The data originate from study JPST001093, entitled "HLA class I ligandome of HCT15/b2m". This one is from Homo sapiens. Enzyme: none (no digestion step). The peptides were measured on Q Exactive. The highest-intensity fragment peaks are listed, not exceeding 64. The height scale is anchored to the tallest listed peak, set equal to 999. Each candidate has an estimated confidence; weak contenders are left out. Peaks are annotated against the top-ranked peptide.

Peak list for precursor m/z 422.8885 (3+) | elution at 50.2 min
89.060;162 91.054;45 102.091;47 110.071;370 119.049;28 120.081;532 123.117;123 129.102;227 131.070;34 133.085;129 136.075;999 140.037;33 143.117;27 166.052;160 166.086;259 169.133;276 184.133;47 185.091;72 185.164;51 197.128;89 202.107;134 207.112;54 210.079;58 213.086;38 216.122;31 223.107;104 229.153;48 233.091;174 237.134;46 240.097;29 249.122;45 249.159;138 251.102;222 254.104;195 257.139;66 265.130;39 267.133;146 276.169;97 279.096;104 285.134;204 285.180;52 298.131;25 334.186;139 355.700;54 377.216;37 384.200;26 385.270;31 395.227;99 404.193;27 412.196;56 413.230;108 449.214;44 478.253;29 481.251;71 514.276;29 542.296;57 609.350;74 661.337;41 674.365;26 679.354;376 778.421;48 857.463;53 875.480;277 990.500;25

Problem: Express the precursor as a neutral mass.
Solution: It comes to 1265.644 Da, via (m/z − 1.00728) × 3.

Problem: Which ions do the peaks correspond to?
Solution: Imm-H = 110.071, Imm-F = 120.081, Imm-Y = 136.075, y1 = 166.086, int(PV-CO) = 169.133, int(DP-CO) = 185.091, int(PV) = 197.128, int(DP) = 213.086, int(VH) = 237.134, y2-H2O = 249.122, a2 = 249.159, int(YD-CO) = 251.102, int(HF-CO) = 257.139, y2 = 267.133, int(FK) = 276.169, int(YD) = 279.096, int(HF) = 285.134, int(PVH) = 334.186, y3-H2O = 377.216, int(VHF) = 384.200, y3 = 395.227, int(HFK) = 413.230, int(DPVH) = 449.214, int(PVHF) = 481.251, int(HFKT) = 514.276, y4 = 542.296, int(PVHFK) = 609.350, y5-H2O = 661.337, y5 = 679.354, y6 = 778.421, y7-H2O = 857.463, y7 = 875.480, y8 = 990.500

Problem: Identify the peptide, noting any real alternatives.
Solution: IYDPVHFKTF (almost certain)

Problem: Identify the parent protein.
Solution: Translocation protein SEC62 (SEC62, Q99442), residues 188 to 197.

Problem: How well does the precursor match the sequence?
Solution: The expected m/z is 422.8888, making the error -0.6 ppm.

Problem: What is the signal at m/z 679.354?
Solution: m/z 679.354 is due to y5, that is, the last 5 residues (HFKTF), charge 1+.